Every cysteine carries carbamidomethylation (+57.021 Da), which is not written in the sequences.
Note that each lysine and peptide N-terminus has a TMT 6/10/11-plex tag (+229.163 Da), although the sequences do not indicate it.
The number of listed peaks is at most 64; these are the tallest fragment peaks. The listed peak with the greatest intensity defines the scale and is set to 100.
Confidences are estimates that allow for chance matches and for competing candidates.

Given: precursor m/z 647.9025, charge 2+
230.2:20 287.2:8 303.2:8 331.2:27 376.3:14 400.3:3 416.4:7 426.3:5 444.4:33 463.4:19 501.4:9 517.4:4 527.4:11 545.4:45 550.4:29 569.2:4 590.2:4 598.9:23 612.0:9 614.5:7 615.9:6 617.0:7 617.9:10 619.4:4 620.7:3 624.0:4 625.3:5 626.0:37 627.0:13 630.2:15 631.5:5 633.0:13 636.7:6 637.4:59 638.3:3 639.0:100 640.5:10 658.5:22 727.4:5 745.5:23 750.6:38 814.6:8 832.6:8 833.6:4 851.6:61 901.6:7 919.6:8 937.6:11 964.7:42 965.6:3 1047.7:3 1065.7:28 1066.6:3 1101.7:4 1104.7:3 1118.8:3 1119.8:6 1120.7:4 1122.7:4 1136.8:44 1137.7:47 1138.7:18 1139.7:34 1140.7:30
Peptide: TLTLSSSK - 99%
Modified residues: only the fixed ones
Calculated monoisotopic mass: 1293.7910 Da
Mass error: -0.4 ppm
Intensity explained: 56%
From protein: Calmodulin-regulated spectrin-associated protein 1 (CAMSAP1, Q5T5Y3)
Location: 1179-1186
Measured neutral mass: 1293.790 Da
Order taken from the database: none
Interpreted peaks: 303.2 is a(1), 331.2 is b(1), 376.3 is y(1), 416.4 is a(2), 444.4 is b(2), 463.4 is y(2), 517.4 is a(3), 527.4 is b(3)-H2O, 545.4 is b(3), 550.4 is y(3), 619.4 is y(4)-H2O, 637.4 is y(4), 638.3 is y(4) isotope, 639.0 is precursor-H2O++, 640.5 is b(4)-H2O, 658.5 is b(4), 727.4 is b(5)-H2O, 745.5 is b(5), 750.6 is y(5), 814.6 is b(6)-H2O, 832.6 is b(6), 851.6 is y(6), 901.6 is b(7)-H2O, 919.6 is b(7), 964.7 is y(7), 965.6 is y(7) isotope

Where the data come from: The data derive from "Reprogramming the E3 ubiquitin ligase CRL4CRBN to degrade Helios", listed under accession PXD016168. The sample analysed here came from Homo sapiens. Conditions of this sample: run type: fraction series; strain: Jurkat; material: cells; health: T-cell acute lymphoblastic leukemia cell line; time: 4 hours; tmt channels: vehicle (DMSO) x3, ALV1 1 µM, ALV2 1 µM; fraction: 12. Enzyme used for proteolysis: trypsin. Peptides were fragmented with CID and the spectra were recorded on Orbitrap Fusion Lumos. Expect fragment mass errors of up to 0.5 m/z.